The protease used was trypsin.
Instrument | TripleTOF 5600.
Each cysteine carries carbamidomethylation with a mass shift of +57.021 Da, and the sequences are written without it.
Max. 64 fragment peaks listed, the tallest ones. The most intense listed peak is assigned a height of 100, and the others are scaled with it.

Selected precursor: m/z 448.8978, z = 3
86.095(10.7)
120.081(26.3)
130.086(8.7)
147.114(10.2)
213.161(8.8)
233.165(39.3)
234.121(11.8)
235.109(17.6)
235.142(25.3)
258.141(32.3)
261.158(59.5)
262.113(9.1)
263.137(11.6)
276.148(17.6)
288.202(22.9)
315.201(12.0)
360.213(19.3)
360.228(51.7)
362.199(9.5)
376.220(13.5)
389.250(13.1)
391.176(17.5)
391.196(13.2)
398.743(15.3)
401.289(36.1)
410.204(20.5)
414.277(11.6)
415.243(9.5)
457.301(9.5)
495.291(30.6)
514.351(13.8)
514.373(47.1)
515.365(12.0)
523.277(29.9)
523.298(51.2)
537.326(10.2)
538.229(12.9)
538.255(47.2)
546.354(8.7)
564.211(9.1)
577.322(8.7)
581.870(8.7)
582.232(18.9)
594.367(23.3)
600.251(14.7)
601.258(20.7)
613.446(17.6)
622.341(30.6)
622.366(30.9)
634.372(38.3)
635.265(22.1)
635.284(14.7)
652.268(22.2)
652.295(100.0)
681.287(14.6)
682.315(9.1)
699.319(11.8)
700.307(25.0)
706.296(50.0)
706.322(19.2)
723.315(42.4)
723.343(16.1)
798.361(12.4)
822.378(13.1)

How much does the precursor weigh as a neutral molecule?
Taking the proton mass 1.00728 off the m/z and then multiplying by 3 gives 1343.672 Da.

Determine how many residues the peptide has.
Residues: 11.

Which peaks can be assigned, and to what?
[(147.11, "y1 +K"), (391.18, "y3 +DE"), (538.26, "y4 +F"), (652.30, "y5 +N"), (723.34, "y6 +A"), (261.16, "b2 +FL"), (360.23, "b3 +V"), (523.30, "b4 +Y"), (622.37, "b5 +V"), (130.09, "y1-NH3"), (258.14, "y2-H2O"), (635.27, "y5-NH3"), (706.30, "y6-NH3"), (233.17, "a2"), (594.37, "a5"), (213.16, "int. LV"), (86.10, "Imm-L/I"), (120.08, "Imm-F")]

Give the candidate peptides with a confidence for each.
FLVYVANFDEK
Match probability: 99%

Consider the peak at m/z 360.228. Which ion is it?
m/z 360.228, ion b3, the first 3 residues (FLV), charge 1+.

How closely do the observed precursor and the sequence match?
m/z calculated: 448.8993. Resulting error: -3.4 ppm.

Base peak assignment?
The m/z 652.295 peak is y5, meaning the last 5 residues (NFDEK), charge 1+.